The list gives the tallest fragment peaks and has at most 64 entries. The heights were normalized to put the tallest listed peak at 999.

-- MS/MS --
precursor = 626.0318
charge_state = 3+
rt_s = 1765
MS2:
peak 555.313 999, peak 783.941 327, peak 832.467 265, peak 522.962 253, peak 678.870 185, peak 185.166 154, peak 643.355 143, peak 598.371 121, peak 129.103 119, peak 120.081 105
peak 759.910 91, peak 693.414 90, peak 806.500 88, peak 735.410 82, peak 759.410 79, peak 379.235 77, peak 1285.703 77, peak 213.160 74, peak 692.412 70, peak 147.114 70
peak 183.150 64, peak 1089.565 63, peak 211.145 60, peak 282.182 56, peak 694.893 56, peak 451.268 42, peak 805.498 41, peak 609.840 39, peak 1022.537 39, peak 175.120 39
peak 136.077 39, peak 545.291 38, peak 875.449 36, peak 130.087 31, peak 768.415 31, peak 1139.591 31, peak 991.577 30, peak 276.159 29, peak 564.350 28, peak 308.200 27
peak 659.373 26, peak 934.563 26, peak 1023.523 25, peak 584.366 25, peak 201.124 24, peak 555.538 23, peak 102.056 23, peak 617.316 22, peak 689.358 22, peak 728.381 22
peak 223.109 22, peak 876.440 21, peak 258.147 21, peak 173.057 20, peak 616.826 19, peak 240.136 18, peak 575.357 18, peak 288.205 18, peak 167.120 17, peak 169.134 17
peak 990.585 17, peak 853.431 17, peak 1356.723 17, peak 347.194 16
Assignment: IVPPLAPVPFRDQVAEK (firm)
Modifications: none | Chemical formula: C88H142N22O23 | Calculated monoisotopic mass: 1875.0618 Da | Explained intensity: 69% | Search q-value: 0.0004 | Protein match: Glycolate oxidase iron-sulfur subunit (SAMN02745219_02945, A0A1M6KQL2) | Residues: 154-170 | Residues whose order the peaks leave open: I1-V2, P7-V8, P9-R11, D12-V14
Peaks accounted for:
102.06  Imm-E
120.08  Imm-F
129.10  y(1)-H2O
130.09  y(1)-NH3
147.11  y(1)
185.17  a(2)
213.16  b(2)
258.15  y(2)-H2O
276.16  y(2)
282.18  int. PLA
308.20  int. PPL
347.19  y(3)
379.24  int. PPLA
522.96  y(14)+++
545.29  y(9)++
555.31  y(15)+++
575.36  int. PPLAPV
643.36  y(11)++
678.87  y(12)++
689.36  y(6)
735.41  y(13)++
783.94  y(14)++
832.47  y(15)++
1089.57  y(9)
1285.70  y(11)
1356.72  y(12)

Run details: In terms of species, the sample is from Desulfofundulus sp. TPOSR. Sample conditions: strain: TPOSR (DSM 110707); genome: GCF_011393055.1; material: cells; treatment: lactate (20 mM) as electron donor; time: mid-exponential phase. The proteins had been digested by trypsin. Fragmentation by HCD; spectra measured on Orbitrap Exploris 480.